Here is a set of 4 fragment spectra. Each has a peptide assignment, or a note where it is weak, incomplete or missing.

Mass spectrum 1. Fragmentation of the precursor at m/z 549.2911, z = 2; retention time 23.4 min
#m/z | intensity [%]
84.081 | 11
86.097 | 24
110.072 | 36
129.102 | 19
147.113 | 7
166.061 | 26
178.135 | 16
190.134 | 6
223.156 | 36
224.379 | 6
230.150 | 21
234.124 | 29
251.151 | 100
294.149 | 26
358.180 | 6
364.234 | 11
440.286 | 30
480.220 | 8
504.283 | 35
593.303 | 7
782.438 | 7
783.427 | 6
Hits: {"LHIDDPIM(ox)K": 0.90}
Calculated mass: 1096.5587 Da | Precursor mass error: +8.2 ppm | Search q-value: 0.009 | From protein: CBS domain-containing protein (ykuL, A0A0D1KUC2) | Neutral mass: 1096.568 Da
Assigned peaks:
  84.081 imm. K-NH3
  86.097 imm. L/I
  110.072 imm. H
  129.102 y1-H2O
  147.113 y1
  223.156 a2
  230.150 y2-CH4SO
  251.151 b2
  294.149 y2
  358.180 int. PIM(ox)
  364.234 b3
  440.286 y4-CH4SO
  504.283 y4
  783.427 y7-CH4SO

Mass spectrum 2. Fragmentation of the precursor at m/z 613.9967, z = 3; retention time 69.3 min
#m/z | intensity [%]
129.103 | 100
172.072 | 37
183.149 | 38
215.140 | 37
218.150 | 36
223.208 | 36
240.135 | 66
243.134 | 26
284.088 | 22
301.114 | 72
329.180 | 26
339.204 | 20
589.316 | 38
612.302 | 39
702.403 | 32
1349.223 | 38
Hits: {"NGEPIQTGDLLLEIEKA": 0.90}
Calculated mass: 1838.9626 Da | Precursor mass error: +3.1 ppm | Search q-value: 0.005 | From protein: Pyruvate carboxylase (pyc, Q9KWU4) | Neutral mass: 1838.968 Da
Assigned peaks:
  172.072 b2
  218.150 y2
  284.088 b3-NH3
  301.114 b3
  329.180 y3-H2O
  339.204 int. PIQ
  589.316 y5
  612.302 int. PIQTGD
  702.403 y6

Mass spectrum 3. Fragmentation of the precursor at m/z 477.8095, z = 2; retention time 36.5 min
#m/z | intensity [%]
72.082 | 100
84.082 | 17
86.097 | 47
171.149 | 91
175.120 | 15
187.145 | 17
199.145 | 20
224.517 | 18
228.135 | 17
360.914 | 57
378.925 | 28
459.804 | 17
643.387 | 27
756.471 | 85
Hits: {"VVLNLIQR": 0.90}
Calculated mass: 953.6022 Da | Precursor mass error: +2.4 ppm | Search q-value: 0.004 | From protein: Probable nicotinate-nucleotide pyrophosphorylase [carboxylating] (nadC, P39666) | Neutral mass: 953.604 Da
Assigned peaks:
  72.082 imm. V
  86.097 imm. L/I
  171.149 a2
  175.120 y1
  199.145 b2
  228.135 int. LN
  643.387 y5
  756.471 y6

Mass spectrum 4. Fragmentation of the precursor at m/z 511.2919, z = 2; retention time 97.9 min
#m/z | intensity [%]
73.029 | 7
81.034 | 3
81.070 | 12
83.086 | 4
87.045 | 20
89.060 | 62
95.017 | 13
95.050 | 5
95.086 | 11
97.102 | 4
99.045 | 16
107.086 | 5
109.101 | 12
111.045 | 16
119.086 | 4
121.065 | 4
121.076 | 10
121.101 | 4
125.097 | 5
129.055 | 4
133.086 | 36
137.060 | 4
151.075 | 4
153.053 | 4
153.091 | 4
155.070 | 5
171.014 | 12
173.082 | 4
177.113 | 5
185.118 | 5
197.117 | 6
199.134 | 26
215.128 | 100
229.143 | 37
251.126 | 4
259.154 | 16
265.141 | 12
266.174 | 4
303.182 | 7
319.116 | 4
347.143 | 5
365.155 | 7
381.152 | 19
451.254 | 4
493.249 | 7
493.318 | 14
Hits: unidentified
Neutral mass: 1020.569 Da

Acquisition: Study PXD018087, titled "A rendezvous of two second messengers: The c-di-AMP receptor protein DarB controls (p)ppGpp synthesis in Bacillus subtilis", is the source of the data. Sample source (organism): Bacillus subtilis subsp. subtilis str. 168. The study sought binding partners of the c-di-AMP receptor protein DarB in Bacillus subtilis. His-tagged DarB immobilised on a Ni-NTA column was incubated with B. subtilis crude extract, with an empty vector column as control. In vivo, Strep-tagged DarB or an empty vector was enriched from cells grown at low or high potassium, and co-eluting proteins were identified by LC-MS/MS of gel bands. Proteins were subjected to digestion with trypsin. Fragmentation was done with HCD.